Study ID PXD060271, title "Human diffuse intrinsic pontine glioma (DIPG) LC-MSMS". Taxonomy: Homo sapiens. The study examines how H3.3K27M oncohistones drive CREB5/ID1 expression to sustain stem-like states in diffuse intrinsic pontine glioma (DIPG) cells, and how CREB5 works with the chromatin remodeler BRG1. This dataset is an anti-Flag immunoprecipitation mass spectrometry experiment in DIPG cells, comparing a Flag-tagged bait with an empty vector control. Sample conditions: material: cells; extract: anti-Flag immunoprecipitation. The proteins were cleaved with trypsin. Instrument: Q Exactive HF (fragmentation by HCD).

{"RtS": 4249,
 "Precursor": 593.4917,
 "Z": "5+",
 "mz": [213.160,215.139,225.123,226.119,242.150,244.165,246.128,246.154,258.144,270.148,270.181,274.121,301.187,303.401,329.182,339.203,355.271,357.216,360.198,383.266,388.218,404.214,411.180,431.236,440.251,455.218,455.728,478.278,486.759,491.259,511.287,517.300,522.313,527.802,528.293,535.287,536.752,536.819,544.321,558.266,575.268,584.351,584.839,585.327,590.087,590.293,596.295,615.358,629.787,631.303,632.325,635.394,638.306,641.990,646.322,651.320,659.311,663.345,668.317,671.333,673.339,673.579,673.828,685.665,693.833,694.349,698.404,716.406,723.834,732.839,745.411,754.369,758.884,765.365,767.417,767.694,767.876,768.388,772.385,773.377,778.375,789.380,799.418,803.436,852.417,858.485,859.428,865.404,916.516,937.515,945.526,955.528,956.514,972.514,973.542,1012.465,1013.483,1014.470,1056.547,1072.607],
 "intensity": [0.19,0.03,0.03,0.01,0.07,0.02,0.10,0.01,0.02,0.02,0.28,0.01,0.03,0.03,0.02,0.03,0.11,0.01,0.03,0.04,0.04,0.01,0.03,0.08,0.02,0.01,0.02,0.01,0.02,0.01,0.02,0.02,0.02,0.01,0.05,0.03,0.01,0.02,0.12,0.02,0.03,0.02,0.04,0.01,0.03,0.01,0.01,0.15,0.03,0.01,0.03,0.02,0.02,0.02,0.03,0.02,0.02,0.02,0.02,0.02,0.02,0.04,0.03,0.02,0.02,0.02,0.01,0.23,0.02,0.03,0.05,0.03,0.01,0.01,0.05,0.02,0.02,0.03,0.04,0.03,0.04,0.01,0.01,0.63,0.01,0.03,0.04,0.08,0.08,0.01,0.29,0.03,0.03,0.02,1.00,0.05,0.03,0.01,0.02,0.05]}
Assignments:
| m/z | ion |
|---|---|
| 244.17 | y2 |
| 246.13 | a2 |
| 274.12 | b2 |
| 301.19 | y3 |
| 388.22 | y4 |
| 411.18 | b3 |
| 455.22 | b7(2+) |
| 535.29 | y5 |
| 536.75 | b8(2+) |
| 575.27 | y10(2+) |
| 590.09 | p-17(5+) |
| 629.79 | b10(2+) |
| 631.30 | y17(3+) |
| 646.32 | y6-17 |
| 651.32 | b16(3+) |
| 659.31 | y12-18(2+) |
| 663.35 | y6 |
| 668.32 | y12(2+) |
| 671.33 | b5 |
| 685.67 | y18(3+) |
| 693.83 | b11(2+) |
| 723.83 | y13-18(2+) |
| 732.84 | y13(2+) |
| 754.37 | b6-18 |
| 767.69 | b19(3+) |
| 772.39 | b6 |
| 778.38 | y7 |
| 789.38 | y14(2+) |
| 865.40 | y8 |
| 1012.47 | y9 |
Candidates:
  [+43.0058]-MVHFLTHYADKIESVHFSDQFSGPK	75%
Observed mass: 2962.422 Da